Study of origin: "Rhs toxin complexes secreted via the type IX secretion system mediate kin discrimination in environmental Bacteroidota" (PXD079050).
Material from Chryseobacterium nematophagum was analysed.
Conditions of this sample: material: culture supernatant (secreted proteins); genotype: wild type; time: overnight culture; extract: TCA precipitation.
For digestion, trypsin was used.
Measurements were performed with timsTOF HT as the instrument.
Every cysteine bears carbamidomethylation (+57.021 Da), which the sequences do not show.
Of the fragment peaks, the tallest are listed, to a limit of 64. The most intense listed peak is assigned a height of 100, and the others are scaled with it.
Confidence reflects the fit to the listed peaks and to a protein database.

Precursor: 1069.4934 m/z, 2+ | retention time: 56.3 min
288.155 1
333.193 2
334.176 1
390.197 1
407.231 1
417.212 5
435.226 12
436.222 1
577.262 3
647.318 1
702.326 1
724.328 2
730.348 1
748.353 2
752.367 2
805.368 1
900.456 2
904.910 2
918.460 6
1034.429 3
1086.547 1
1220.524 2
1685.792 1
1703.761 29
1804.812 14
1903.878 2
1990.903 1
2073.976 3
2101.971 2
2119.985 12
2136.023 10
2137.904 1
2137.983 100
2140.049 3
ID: FSVTPDTGISVM[Oxidation]YFDEWK
Estimated confidence: 99%
PTMs: oxidation on M12
Monoisotopic mass: 2136.9714 Da
Matched intensity: 83%
Bonds covered: 11 of 17
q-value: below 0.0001
Source protein: T9SS C-terminal target domain-containing protein (D1632_16740, A0A3M7L8S5)
Location: 124-141
Protein's organism: Chryseobacterium nematophagum
Residues whose order the peaks leave open: P5-T7, S10-V11, M12-Y13, D15-E16, W17-K18
Labelled peaks:
288.155 1 int(SVT)
333.193 2 y2
334.176 1 b3
390.197 1 ?
407.231 1 a4
417.212 5 b4-H2O
435.226 12 b4
436.222 1 ?
577.262 3 y4
647.318 1 ?
702.326 1 ?
724.328 2 y5
730.348 1 b7-H2O
748.353 2 b7
752.367 2 ?
805.368 1 b8
900.456 2 b9-H2O
904.910 2 ?
918.460 6 b9
1034.429 3 y7
1086.547 1 b11-H2O
1220.524 2 y9
1685.792 1 ?
1703.761 29 y14
1804.812 14 y15
1903.878 2 y16
1990.903 1 y17
2073.976 3 ?
2101.971 2 ?
2119.985 12 ?
2136.023 10 ?
2137.904 1 ?
2137.983 100 parent
2140.049 3 ?